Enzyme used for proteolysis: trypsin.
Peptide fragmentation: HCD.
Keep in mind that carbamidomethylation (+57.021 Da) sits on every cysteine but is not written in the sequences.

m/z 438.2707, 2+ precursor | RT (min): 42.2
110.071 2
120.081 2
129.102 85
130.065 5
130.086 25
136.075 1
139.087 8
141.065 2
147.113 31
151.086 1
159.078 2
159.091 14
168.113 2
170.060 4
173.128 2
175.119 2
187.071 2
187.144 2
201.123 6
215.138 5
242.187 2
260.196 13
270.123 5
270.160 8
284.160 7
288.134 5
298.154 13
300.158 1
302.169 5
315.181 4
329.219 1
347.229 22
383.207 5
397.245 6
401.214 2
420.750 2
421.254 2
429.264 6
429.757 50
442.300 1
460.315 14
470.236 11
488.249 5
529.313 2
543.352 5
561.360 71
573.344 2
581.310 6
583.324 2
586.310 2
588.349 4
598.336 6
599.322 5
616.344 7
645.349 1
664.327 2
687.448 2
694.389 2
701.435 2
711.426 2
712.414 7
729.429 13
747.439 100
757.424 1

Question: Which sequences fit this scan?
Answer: KWTLSLK
Estimated confidence: 99%

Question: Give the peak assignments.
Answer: 747.439: y(6); 129.102: y(1)-H2O; 561.360: y(5); 429.757: precursor-NH3²⁺; 147.113: y(1); 130.086: y(1)-NH3; 347.229: y(3); 159.091: W immonium; 460.315: y(4); 298.154: b(2)-NH3; 260.196: y(2); 729.429: b(6); 284.160: internal TLS-H2O; 616.344: b(5); 598.336: b(5)-H2O; 429.264: precursor-H2O²⁺; 201.123: internal LS; 288.134: internal WT; 488.249: internal WTLS; 599.322: b(5)-NH3; 302.169: internal TLS; 543.352: y(5)-H2O; 215.138: internal TL; 270.123: internal WT-H2O; 315.181: b(2); 588.349: a(5); 173.128: internal LS-CO; 187.144: internal TL-CO; 701.435: a(6); 529.313: b(4); 242.187: y(2)-H2O; 329.219: y(3)-H2O; 442.300: y(4)-H2O

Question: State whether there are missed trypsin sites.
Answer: Missed after K1; count 1.

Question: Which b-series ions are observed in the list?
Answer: b2, b4, b5 and b6.

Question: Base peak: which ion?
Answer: The peak at m/z 747.439 is the ion y(6), which here means the last 6 residues (WTLSLK), charge 1+.